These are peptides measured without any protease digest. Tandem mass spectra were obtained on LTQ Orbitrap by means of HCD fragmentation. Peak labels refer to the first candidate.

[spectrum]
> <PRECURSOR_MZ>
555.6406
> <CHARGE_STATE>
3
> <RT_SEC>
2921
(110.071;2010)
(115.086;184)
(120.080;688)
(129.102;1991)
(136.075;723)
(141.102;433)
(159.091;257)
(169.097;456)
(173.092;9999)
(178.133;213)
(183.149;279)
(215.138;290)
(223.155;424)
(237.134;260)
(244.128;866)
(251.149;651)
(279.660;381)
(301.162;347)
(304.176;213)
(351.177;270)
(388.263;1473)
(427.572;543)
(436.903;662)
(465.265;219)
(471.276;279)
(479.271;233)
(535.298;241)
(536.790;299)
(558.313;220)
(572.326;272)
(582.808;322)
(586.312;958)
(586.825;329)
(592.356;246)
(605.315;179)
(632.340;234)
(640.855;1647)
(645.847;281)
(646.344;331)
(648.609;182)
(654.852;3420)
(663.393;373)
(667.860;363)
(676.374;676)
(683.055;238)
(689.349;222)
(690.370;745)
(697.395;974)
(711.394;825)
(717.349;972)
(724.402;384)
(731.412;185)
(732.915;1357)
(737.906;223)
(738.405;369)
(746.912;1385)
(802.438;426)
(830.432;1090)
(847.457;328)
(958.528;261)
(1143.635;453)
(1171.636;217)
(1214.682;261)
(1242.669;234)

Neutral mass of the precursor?
That works out to 1663.900 Da: (m/z − 1.00728) × 3.

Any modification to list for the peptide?
No modification to report.

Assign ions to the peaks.
173.092 = y2, 244.128 = y3, 301.162 = b3, 586.312 = b5, 717.349 = b6, 830.432 = b7, 958.528 = b8, 536.790 = b9^2, 1171.636 = b10, 654.852 = b11^2, 711.394 = b12^2, 746.912 = b13^2, 645.847 = b11-H2O^2, 646.344 = b11-NH3^2, 737.906 = b13-H2O^2, 738.405 = b13-NH3^2, 558.313 = a5, 689.349 = a6, 802.438 = a7, 141.102 = int. AP-CO, 169.097 = int. AP, 223.155 = int. HL-CO, 237.134 = int. VH, 251.149 = int. HL, 351.177 = int. NVH, 479.271 = int. KNVH, 110.071 = imm H, 159.091 = imm W

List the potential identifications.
{"SGRWVMLKNVHLAPG": 0.99}

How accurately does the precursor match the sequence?
Theoretical m/z = 555.6400, thus error = +1.1 ppm.

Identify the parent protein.
Cytoplasmic dynein 1 heavy chain 1 (DYNC1H1, Q14204), residues 4090 to 4104.

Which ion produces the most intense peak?
That's y2 at m/z 173.092, in other words the last 2 residues (PG), charge 1+.